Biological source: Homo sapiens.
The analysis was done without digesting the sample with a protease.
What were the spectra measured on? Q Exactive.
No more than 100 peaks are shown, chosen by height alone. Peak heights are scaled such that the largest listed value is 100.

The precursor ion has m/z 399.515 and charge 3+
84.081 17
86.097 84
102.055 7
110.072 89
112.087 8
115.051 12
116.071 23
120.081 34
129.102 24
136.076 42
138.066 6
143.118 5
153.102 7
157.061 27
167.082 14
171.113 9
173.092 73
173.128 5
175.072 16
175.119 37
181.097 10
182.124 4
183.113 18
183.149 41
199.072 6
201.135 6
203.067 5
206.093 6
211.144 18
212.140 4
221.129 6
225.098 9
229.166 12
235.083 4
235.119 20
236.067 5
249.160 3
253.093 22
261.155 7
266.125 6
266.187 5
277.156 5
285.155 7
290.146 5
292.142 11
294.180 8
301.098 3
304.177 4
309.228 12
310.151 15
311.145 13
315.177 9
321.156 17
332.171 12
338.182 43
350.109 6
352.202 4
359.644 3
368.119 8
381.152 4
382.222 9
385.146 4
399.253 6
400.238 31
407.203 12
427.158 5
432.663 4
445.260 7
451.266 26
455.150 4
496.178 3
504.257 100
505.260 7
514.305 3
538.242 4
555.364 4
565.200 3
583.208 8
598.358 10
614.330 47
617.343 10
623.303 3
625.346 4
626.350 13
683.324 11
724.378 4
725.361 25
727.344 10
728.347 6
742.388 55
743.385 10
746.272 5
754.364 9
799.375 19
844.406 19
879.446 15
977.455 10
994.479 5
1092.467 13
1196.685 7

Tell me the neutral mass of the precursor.
1195.523 Da = 3 × (m/z − 1.00728).

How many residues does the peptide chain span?
It contains 9 residues.

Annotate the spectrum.
immonium L/I 86.10
immonium H 110.07
immonium R-NH3 112.09
immonium Y 136.08
a2 175.07
y1 175.12
b2 203.07
y2-NH3 321.16
y2 338.18
internal DDH 368.12
internal DHQ 381.15
a4 427.16
y3 451.27
b4 455.15
internal DDHQ 496.18
b5-H2O 565.20
b5 583.21
y4 614.33
y5-NH3 725.36
y5 742.39
y5 isotope 743.39
b6 746.27
y6 879.45
y7-NH3 977.46
y7 994.48
y8-NH3 1092.47

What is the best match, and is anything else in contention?
SDDHQYIYR, probability 0.99

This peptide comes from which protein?
Dentin matrix acidic phosphoprotein 1 (DMP1, Q13316), residues 78 to 86.

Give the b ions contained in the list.
b2, b4, b5 and b6.

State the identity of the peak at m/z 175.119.
Assignment for m/z 175.119: y1, i.e. the last residue (R), charge 1+.

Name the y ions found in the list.
y1, y2, y3, y4, y5, y6 and y7.